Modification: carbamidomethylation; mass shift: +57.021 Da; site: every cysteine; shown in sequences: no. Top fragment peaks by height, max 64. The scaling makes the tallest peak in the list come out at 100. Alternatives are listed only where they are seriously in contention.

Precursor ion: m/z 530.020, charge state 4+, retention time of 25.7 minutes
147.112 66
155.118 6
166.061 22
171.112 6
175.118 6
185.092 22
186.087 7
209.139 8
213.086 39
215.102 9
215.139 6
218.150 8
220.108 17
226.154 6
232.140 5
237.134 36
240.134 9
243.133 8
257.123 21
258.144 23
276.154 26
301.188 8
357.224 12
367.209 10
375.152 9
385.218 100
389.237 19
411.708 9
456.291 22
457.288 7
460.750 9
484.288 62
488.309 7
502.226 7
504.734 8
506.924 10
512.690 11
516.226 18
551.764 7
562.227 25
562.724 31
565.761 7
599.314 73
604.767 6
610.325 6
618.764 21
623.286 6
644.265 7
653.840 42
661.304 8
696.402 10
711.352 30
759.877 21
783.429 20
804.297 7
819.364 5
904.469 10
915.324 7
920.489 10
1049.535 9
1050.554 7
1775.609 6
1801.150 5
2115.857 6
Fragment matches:
| m/z | ion |
|---|---|
| 147.112 | y1 +K |
| 276.154 | y2 +E |
| 389.237 | y3 +L |
| 488.309 | y4 +V |
| 696.402 | y6 +AH |
| 783.429 | y7 +S |
| 920.489 | y8 +H |
| 460.750 | y8²⁺ |
| 1049.535 | y9 +E |
| 610.325 | y11²⁺ +GL |
| 653.840 | y12²⁺ +S |
| 711.352 | y13²⁺ +D |
| 759.877 | y14²⁺ +P |
| 506.924 | y14³⁺ |
| 385.218 | b5 |
| 484.288 | b6 +V |
| 599.314 | b7 +D |
| 258.144 | y2-H2O |
| 367.209 | b5-H2O |
| 357.224 | a5 |
| 456.291 | a6 |
| 171.112 | int. AV |
| 185.092 | int. DP-CO |
| 186.087 | int. GGA |
| 209.139 | int. HV-CO |
| 213.086 | int. DP |
| 215.102 | int. VD |
| 215.139 | int. LE-CO |
| 237.134 | int. HV |
| 243.133 | int. LE |
| 257.123 | int. GGAA |
What it could be:
- KGGAAVDPDSGLEHSAHVLEK, secure, 99%
Modifications: none
Monoisotopic mass: 2116.0549 Da
Cleavages seen: 14 of 20
Organism: Homo sapiens
Order not shown by the fragments: K1-A5, G11-L12, A16-H17

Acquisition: The specimen is from Homo sapiens. Sample conditions: clinical group: rheumatoid arthritis; material: CD4+ T cells; method: LC-MS/MS Q Exactive. Spectra were acquired by HCD fragmentation.